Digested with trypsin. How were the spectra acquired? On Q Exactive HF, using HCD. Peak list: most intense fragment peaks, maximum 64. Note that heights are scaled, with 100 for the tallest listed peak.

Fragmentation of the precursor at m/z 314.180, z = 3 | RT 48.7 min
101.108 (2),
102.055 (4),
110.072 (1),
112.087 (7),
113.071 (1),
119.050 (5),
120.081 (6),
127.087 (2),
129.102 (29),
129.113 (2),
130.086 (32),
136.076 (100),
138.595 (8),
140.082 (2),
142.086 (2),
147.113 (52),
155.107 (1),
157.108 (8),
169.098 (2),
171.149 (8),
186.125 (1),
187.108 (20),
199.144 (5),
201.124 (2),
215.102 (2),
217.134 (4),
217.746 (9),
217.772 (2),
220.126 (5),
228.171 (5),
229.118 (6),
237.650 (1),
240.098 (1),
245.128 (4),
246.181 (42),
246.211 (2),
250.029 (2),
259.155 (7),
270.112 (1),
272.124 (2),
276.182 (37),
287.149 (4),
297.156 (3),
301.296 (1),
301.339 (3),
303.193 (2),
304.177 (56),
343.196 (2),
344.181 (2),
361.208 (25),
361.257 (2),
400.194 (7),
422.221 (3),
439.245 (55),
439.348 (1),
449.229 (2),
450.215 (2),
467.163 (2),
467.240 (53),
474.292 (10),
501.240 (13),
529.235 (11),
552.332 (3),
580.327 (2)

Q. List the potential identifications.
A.
1. RFYLDVK	99%

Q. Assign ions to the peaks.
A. 101.108 is imm. K, 112.087 is imm. R-NH3, 120.081 is imm. F, 129.102 is y1-H2O, 129.113 is a1, 130.086 is y1-NH3, 136.076 is imm. Y, 147.113 is y1, 187.108 is int(DV-CO), 201.124 is int(LD-CO), 215.102 is int(DV), 228.171 is y2-H2O, 229.118 is int(LD), 237.650 is y4++, 246.181 is y2, 276.182 is a2, 287.149 is b2-NH3, 304.177 is b2, 343.196 is y3-H2O, 344.181 is y3-NH3, 361.208 is y3, 439.245 is a3, 449.229 is b3-H2O, 450.215 is b3-NH3, 467.240 is b3, 474.292 is y4, 552.332 is a4, 580.327 is b4

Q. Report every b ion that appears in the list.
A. b2, b3 and b4.

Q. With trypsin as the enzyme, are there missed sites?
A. Cleavage was missed after R1, for a total of 1.